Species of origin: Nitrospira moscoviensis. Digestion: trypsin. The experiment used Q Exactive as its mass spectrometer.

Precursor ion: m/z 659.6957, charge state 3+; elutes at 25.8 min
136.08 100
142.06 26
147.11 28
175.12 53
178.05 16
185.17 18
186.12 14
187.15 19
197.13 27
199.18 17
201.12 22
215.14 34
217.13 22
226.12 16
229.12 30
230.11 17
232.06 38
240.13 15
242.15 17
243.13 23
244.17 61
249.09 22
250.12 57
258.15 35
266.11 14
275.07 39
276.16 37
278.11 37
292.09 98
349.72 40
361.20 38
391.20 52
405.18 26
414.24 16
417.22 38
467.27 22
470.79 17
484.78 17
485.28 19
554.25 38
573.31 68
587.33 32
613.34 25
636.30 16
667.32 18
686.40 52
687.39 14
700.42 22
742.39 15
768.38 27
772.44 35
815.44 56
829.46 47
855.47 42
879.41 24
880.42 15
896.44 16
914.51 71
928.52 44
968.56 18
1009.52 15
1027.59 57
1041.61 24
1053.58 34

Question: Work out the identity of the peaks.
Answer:
mz,ion
147.11,y1
276.16,y2
554.25,y4
667.32,y5
768.38,y6
896.44,y7
1009.52,y8
485.28,b4
613.34,b5
855.47,b7
968.56,b8
484.78,b8^2+
258.15,y2-H2O
879.41,y7-NH3
467.27,b4-H2O
136.08,imm(Y)

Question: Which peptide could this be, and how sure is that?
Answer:
1. RAKEQIEILQTLYDEK (confident, 99%)

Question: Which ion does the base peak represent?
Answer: That peak, m/z 136.08, is imm(Y): the immonium ion of tyrosine.